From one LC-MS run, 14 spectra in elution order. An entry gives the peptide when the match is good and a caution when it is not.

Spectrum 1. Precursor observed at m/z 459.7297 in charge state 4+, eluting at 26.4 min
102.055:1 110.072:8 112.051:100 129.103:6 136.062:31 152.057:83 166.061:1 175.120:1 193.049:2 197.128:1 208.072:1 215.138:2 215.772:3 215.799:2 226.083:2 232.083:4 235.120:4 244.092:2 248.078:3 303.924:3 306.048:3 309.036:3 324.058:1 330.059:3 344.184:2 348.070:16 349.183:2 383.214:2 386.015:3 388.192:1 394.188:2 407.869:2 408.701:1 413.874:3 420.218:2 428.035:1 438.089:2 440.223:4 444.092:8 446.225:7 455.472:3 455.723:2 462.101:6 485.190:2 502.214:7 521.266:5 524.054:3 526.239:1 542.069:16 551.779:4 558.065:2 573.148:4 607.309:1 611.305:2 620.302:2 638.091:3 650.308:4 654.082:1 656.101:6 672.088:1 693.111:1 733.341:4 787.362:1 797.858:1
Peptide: KLESSESRSSFSQHAR
Match confidence: probable, 90%
Chemical formula: C75H122N26O28 | Measured neutral mass: 1834.890 Da
Assigned peaks:
mz,ion
110.072,immonium H
733.341,y13^2+
455.472,precursor-NH3^4+
455.723,precursor-NH3^4+ 13C
383.214,y3
797.858,y14^2+
787.362,b14-NH3^2+
102.055,immonium E
175.120,y1
388.192,y10^3+

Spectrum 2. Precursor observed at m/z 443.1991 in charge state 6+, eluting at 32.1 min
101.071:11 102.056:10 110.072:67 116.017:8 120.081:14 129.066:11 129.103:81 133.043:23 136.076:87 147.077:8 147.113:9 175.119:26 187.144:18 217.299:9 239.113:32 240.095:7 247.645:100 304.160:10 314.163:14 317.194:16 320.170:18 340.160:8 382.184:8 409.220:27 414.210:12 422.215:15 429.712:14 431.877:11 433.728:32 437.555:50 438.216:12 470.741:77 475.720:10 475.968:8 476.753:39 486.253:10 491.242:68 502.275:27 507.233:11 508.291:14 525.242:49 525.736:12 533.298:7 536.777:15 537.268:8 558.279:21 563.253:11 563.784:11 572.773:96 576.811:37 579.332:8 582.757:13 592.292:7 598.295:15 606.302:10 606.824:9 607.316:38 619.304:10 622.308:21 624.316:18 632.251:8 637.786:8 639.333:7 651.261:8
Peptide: C[+57.0215]LHNTEGPHC[+57.0215]GYC[+57.0215]KPGFHGQAAR
Match confidence: probable, 90%
Chemical formula: C111H164N38O33S3 | Measured neutral mass: 2653.151 Da
Assigned peaks:
mz,ion
136.076,immonium Y
470.741,y9^2+
110.072,immonium H
502.275,y5
175.119,y1
133.043,a1
622.308,y6-NH3
320.170,y6^2+
317.194,y3
422.215,y8^2+
120.081,immonium F
314.163,y9^3+
101.071,immonium Q
102.056,immonium E
632.251,b11^2+
639.333,y6

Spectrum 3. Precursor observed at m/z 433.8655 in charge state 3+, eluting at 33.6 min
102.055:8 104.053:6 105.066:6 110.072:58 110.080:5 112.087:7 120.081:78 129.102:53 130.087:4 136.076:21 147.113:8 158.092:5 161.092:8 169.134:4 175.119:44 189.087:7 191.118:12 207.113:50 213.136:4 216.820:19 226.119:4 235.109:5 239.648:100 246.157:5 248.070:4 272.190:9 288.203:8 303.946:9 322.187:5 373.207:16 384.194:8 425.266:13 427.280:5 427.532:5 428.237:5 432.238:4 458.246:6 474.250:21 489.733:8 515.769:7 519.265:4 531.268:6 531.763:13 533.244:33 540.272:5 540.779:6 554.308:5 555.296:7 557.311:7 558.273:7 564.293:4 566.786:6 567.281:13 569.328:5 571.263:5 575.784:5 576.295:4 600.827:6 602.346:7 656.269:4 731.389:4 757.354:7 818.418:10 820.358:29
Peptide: SFSC[+57.0215]SEKPMAR
Match confidence: confident, 99%
Chemical formula: C53H86N16O18S2 | Measured neutral mass: 1298.575 Da
Assigned peaks:
mz,ion
120.081,immonium F
207.113,a2
175.119,y1
533.244,y9^2+
474.250,y4
818.418,y7
489.733,y8^2+
102.055,immonium E
602.346,y5
112.087,immonium R-NH3
104.053,immonium M
428.237,internal-KPMA
158.092,y1-NH3
235.109,b2
246.157,y2
731.389,y6

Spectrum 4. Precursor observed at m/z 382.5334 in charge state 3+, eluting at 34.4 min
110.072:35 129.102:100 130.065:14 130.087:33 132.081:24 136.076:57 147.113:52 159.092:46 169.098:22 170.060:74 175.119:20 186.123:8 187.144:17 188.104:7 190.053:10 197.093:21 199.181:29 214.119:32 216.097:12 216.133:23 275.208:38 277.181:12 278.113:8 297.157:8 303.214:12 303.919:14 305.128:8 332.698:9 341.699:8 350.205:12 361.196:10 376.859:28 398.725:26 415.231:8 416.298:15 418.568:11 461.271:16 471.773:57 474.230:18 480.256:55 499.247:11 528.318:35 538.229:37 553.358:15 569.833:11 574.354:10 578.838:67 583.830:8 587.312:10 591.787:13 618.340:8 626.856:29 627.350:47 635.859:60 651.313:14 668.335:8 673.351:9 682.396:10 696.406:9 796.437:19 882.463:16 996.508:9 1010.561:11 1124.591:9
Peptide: WYNEHLKR
Match confidence: confident, 99%
Chemical formula: C53H76N16O13 | Measured neutral mass: 1144.578 Da
Assigned peaks:
mz,ion
136.076,immonium Y
480.256,y7^2+
159.092,immonium W
110.072,immonium H
376.859,precursor-NH3^3+
398.725,y6^2+
175.119,y1
796.437,y6
416.298,y3
553.358,y4
277.181,y4^2+
303.214,y2
682.396,y5
332.698,y5-H2O^2+
341.699,y5^2+

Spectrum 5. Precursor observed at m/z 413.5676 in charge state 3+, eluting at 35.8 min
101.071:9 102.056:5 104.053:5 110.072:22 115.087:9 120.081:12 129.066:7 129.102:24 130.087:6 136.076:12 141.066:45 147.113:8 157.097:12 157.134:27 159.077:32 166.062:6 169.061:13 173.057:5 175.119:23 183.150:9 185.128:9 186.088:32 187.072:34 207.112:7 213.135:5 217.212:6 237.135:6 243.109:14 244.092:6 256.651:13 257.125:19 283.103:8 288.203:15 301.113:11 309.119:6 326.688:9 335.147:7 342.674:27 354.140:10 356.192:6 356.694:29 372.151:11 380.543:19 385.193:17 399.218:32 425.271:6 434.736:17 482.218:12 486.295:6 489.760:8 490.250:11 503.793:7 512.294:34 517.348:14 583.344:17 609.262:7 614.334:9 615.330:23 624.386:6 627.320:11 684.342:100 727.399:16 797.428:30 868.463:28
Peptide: VHENEITKLR
Match confidence: probable, 90%
Chemical formula: C53H91N17O17 | Measured neutral mass: 1237.681 Da
Assigned peaks:
mz,ion
175.119,y1
110.072,immonium H
380.543,y9^3+
288.203,y2
517.348,y4
609.262,b5
237.135,b2
102.056,immonium E
Apparently also in the isolation window: ADGQALGDSHLR (3+), giving b2 187.072, b3 244.092, b4 372.151, y4 512.294, y5 627.320, y6 684.342, y7 797.428, y8 868.463

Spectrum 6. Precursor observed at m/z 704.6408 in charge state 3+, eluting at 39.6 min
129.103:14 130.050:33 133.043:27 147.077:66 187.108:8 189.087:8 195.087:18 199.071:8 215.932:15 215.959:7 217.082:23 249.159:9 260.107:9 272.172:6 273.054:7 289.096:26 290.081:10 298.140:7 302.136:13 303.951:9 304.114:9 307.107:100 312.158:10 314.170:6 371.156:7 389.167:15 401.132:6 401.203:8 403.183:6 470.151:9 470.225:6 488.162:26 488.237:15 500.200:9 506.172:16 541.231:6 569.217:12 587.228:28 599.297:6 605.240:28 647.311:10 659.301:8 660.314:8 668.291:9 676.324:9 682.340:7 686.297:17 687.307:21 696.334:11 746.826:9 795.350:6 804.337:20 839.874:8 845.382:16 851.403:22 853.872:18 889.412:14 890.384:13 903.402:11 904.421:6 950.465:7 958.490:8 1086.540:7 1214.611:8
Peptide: DTLSKDDDGNSKESDVVC[+57.0215]Q
Match confidence: probable, 90%
Chemical formula: C82H134N24O39S | Measured neutral mass: 2110.901 Da
Assigned peaks:
mz,ion
307.107,y2
147.077,y1
130.050,y1-NH3
133.043,immonium C(cam)
289.096,y2-H2O
217.082,b2
804.337,b15^2+
853.872,b16^2+
302.136,internal-SDV
903.402,b17^2+
290.081,y2-NH3
312.158,b3-H2O
746.826,b14^2+
189.087,a2
660.314,b6
199.071,b2-H2O
401.203,internal-SDVV
314.170,internal-DVV

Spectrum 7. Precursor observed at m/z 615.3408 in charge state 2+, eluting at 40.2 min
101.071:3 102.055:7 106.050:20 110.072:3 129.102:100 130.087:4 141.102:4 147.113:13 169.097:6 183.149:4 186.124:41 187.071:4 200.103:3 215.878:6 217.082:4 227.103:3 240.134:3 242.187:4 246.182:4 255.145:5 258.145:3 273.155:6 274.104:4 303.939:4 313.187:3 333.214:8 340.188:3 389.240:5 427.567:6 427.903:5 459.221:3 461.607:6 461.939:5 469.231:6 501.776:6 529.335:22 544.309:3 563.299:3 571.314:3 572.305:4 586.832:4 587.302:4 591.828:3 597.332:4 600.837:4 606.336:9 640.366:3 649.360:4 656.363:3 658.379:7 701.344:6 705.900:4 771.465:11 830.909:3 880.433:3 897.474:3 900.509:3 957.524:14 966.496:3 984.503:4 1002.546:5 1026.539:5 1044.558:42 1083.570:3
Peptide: GKSGEIEPVSVK
Match confidence: confident, 99%
Chemical formula: C53H92N14O19 | Measured neutral mass: 1228.667 Da
Assigned peaks:
mz,ion
129.102,y1-H2O
1044.558,y10
186.124,b2
529.335,y5
957.524,y9
147.113,y1
771.465,y7
606.336,precursor-H2O^2+
333.214,y3
102.055,immonium E
658.379,y6
169.097,b2-NH3
469.231,internal-EIEP
273.155,b3
701.344,b7
255.145,b3-H2O
1026.539,y10-H2O
586.832,y11^2+
274.104,internal-SGE
246.182,y2
984.503,b10
130.087,y1-NH3
572.305,b6
187.071,internal-GE
900.509,y8
459.221,b5
227.103,internal-EP
1083.570,b11
640.366,y6-H2O
544.309,a6
340.188,internal-IEP
966.496,b10-H2O
897.474,b9

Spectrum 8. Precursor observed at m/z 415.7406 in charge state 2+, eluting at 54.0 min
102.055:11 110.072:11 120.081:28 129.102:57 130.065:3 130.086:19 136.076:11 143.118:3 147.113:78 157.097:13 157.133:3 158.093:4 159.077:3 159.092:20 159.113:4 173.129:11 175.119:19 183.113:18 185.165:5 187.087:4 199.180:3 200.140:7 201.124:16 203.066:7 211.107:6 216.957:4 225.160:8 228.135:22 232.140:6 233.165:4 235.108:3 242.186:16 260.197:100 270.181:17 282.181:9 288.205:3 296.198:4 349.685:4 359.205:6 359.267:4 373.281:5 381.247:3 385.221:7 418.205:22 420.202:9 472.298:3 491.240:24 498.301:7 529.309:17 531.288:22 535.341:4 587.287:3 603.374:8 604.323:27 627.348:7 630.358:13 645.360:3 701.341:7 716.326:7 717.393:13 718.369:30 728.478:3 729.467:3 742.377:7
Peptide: LSVLGEGR
Match confidence: confident, 99%
Chemical formula: C35H63N11O12 | Measured neutral mass: 829.467 Da
Assigned peaks:
mz,ion
531.288,y5
418.205,y4
175.119,y1
183.113,b2-H2O
201.124,b2
717.393,y7
630.358,y6
102.055,immonium E
173.129,a2
282.181,b3-H2O
232.140,y2
158.093,y1-NH3

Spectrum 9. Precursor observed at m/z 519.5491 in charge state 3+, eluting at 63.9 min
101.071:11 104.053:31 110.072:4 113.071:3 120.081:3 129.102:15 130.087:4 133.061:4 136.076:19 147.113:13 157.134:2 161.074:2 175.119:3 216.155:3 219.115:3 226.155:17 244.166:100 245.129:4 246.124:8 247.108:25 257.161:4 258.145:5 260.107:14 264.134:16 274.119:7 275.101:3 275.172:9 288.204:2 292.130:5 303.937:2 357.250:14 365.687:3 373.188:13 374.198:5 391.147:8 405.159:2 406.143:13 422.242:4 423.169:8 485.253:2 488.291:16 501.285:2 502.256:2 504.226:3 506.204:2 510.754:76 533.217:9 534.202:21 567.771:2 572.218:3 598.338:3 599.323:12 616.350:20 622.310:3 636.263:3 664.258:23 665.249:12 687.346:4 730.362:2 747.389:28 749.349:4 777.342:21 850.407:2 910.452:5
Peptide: DC[+57.0215]M[+15.9949]VSYYHFYR
Match confidence: probable, 90%
Chemical formula: C70H93N17O20S2 | Measured neutral mass: 1555.625 Da
Assigned peaks:
mz,ion
104.053,immonium M
136.076,immonium Y
110.072,immonium H
175.119,y1
120.081,immonium F
622.310,y4
485.253,y3
567.771,y8^2+

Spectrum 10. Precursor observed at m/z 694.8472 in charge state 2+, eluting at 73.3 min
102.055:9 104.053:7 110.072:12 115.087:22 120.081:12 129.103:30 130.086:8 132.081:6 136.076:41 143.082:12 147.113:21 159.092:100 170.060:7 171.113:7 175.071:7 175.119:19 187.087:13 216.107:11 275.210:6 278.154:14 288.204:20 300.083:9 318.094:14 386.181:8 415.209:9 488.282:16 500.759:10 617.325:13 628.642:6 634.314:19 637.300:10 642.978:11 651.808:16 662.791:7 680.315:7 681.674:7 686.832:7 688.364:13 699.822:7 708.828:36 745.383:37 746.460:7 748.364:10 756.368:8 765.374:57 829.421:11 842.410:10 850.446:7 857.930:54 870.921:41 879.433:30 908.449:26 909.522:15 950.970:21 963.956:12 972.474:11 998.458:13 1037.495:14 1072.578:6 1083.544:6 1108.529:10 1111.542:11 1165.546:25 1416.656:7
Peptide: SREIFDSYIMK
Match confidence: probable, 90%
Chemical formula: C62H97N15O19S | Measured neutral mass: 1387.680 Da
Assigned peaks:
mz,ion
136.076,immonium Y
129.103,y1-H2O
147.113,y1
278.154,y2
998.458,b8
120.081,immonium F
1111.542,b9
748.364,b6
102.055,immonium E
756.368,y6
130.086,y1-NH3
104.053,immonium M
1083.544,a9

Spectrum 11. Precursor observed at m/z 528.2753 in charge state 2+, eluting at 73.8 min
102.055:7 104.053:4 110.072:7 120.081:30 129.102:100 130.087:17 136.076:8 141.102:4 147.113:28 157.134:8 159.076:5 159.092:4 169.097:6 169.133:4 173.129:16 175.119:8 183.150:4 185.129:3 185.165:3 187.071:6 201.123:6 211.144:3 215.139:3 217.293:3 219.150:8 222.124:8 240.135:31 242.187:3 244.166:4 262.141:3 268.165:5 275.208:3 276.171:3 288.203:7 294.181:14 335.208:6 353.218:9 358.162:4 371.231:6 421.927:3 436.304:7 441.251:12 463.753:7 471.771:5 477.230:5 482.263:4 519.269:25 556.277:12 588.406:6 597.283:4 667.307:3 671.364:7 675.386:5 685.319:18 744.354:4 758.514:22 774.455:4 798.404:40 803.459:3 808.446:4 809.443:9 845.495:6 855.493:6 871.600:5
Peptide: EKLEDFFK
Match confidence: confident, 99%
Chemical formula: C50H74N10O15 | Measured neutral mass: 1054.536 Da
Assigned peaks:
mz,ion
129.102,y1-H2O
798.404,y6
240.135,b2-H2O
120.081,immonium F
147.113,y1
519.269,precursor-H2O^2+
685.319,y5
130.087,y1-NH3
294.181,y2
441.251,y3
556.277,y4
353.218,b3-H2O
463.753,y7^2+
102.055,a1
371.231,b3
597.283,b5-H2O
358.162,internal-LED
744.354,b6-H2O
482.263,b4-H2O
667.307,y5-H2O
276.171,y2-H2O
242.187,internal-KL

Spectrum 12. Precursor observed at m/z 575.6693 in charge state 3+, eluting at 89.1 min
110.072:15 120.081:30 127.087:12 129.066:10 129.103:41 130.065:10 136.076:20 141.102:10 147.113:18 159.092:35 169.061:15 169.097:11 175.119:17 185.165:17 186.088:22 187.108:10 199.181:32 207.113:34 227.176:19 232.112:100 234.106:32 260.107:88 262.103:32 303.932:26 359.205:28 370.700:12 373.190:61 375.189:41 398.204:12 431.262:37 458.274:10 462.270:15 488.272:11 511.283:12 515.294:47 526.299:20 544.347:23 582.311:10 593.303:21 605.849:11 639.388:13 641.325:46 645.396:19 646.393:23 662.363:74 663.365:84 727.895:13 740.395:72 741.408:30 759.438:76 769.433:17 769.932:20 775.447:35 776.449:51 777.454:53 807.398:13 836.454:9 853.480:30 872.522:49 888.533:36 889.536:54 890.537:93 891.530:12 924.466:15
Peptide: DVKPSNVLINTLGQVK
Match confidence: confident, 99%
Chemical formula: C76H133N21O24 | Measured neutral mass: 1723.986 Da
Assigned peaks:
mz,ion
759.438,y7
740.395,b7
872.522,y8
641.325,b6
129.103,y1-H2O
431.262,y4
853.480,b8
544.347,y5
645.396,y6
147.113,y1
398.204,internal-PSNV
370.700,b7^2+
187.108,a2
836.454,b8-NH3

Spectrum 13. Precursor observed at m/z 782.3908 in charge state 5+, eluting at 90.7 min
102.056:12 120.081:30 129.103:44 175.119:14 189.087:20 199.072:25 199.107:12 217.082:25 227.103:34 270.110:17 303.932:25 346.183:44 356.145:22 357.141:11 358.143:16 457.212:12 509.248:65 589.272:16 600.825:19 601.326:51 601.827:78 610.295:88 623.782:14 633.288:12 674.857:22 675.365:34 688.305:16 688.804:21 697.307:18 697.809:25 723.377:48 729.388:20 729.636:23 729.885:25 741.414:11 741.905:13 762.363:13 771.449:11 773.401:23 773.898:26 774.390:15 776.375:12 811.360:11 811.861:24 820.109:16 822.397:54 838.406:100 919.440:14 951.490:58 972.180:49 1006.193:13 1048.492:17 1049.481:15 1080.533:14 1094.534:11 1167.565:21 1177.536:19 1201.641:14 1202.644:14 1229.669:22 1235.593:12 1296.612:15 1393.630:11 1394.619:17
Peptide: DTASSASC[+57.0215]LTPEMVPEVHAISKDPLHYSIVSAPAAQK
Match confidence: possible, 60%
Other candidates: other (possible, 40%)
Measured neutral mass: 3906.918 Da
Assigned peaks:
mz,ion
972.180,y27^3+
129.103,y1-H2O
217.082,b2
199.072,b2-H2O
1229.669,y23^2+
189.087,a2
270.110,b3-H2O
820.109,y23^3+
102.056,immonium E
741.414,y14^2+
357.141,b4-H2O
771.449,y8
Apparently also in the isolation window: KPGMFFNPEESELDLTYGNR (3+), giving y1 175.119, y3 346.183, y4 509.248, y5 610.295, y6 723.377, b7 822.397, y7 838.406, y8 951.490, b9 1048.492, y9 1080.533, y10 1167.565, b10 1177.536, y11 1296.612

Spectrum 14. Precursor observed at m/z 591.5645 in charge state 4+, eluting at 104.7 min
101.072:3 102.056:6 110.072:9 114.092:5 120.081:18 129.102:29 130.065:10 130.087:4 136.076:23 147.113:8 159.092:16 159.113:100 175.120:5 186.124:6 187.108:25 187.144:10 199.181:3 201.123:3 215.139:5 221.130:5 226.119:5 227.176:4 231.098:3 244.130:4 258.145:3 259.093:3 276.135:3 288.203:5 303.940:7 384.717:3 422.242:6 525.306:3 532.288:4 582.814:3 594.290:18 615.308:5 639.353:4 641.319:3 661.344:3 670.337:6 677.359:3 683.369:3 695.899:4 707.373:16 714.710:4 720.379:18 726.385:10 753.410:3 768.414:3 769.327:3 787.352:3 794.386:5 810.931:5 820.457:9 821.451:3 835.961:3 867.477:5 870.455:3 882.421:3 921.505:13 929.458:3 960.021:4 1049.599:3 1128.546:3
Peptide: SVEEGKIDDILDKTILGDFQK
Match confidence: confident, 99%
Chemical formula: C104H171N25O37 | Measured neutral mass: 2362.229 Da
Assigned peaks:
mz,ion
159.113,a2
129.102,y1-H2O
187.108,b2
594.290,y5
120.081,immonium F
707.373,y6
921.505,y8
726.385,y19^3+
187.144,internal-TI-CO
820.457,y7
147.113,y1
186.124,internal-GK
422.242,y3
102.056,immonium E
867.477,y15^2+
810.931,y14^2+
215.139,internal-TI
639.353,y11^2+
695.899,y12^2+
227.176,internal-IL
244.130,internal-DK
130.087,y1-NH3
960.021,y17^2+
258.145,y2-NH3
525.306,y9^2+
683.369,y18^3+
231.098,internal-EE-CO
1049.599,y9
259.093,internal-EE
753.410,y13^2+
199.181,internal-IL-CO
582.814,y10^2+
276.135,internal-FQ
101.072,immonium Q

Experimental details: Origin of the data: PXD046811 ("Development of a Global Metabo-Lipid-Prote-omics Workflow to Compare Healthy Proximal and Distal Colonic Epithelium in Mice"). The sample analysed here came from Mus musculus. Digestion enzyme: trypsin. MS/MS on Q Exactive HF-X, fragmentation by HCD.